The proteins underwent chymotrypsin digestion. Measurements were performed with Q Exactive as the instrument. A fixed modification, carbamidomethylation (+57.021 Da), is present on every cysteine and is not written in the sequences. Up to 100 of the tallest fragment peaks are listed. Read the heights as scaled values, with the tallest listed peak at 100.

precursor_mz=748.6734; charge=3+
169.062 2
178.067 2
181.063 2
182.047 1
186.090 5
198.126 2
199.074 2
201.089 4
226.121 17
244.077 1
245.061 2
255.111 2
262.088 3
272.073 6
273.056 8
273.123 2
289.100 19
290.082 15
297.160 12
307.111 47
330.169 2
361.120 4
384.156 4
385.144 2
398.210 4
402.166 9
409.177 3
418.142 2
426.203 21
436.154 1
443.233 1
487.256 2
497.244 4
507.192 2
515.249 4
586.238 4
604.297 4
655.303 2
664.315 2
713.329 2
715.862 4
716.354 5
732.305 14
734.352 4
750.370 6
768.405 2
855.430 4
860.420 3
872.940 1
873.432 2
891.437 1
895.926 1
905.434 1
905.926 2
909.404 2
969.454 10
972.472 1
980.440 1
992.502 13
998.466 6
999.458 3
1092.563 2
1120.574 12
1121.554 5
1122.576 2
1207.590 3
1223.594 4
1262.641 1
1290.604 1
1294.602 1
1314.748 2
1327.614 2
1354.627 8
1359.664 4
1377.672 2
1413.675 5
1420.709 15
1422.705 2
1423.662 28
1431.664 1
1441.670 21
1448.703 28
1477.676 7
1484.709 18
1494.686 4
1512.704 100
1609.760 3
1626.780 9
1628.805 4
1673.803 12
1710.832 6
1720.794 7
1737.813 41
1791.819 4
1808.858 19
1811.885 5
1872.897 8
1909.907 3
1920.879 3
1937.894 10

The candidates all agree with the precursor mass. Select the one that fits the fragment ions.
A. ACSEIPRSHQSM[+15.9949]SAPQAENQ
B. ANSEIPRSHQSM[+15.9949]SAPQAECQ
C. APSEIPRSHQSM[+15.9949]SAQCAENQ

Option B, ANSEIPRSHQSM[+15.9949]SAPQAECQ. The matched b and y ions number 0 for A, 20 for B and 0 for C.

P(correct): 99%
Fragment assignments: 1512.704: b14, 307.111: y2, 1737.813: b16, 1448.703: b14-CH4SO, 1423.662: b13-H2O, 1441.670: b13, 426.203: internal PQAE, 289.100: y2-H2O, 1808.858: b17, 1484.709: a14, 226.121: internal PQ, 290.082: y2-NH3, 732.305: y6, 992.502: b9, 297.160: internal APQ, 1120.574: b10, 1937.894: b18, 969.454: b18++, 402.166: b4, 1354.627: b12, 1720.794: b16-NH3, 1413.675: a13, 186.090: b2, 384.156: b4-H2O, 497.244: b5-H2O, 515.249: b5, 1791.819: b17-NH3, 604.297: b11++, 361.120: internal AEC, 1494.686: b14-H2O, 586.238: internal PQAEC, 201.089: internal AE, 1609.760: b15, 1920.879: b18-NH3, 1207.590: b11, 1909.907: a18, 385.144: b4-NH3, 1092.563: a10, 198.126: internal PQ-CO, 507.192: y4, 169.062: b2-NH3, 768.405: b7, 273.123: b3, 255.111: b3-H2O, 487.256: a5, 418.142: y3-H2O, 330.169: internal SEI, 1377.672: b13-CH4SO, 895.926: b17-H2O++, 436.154: y3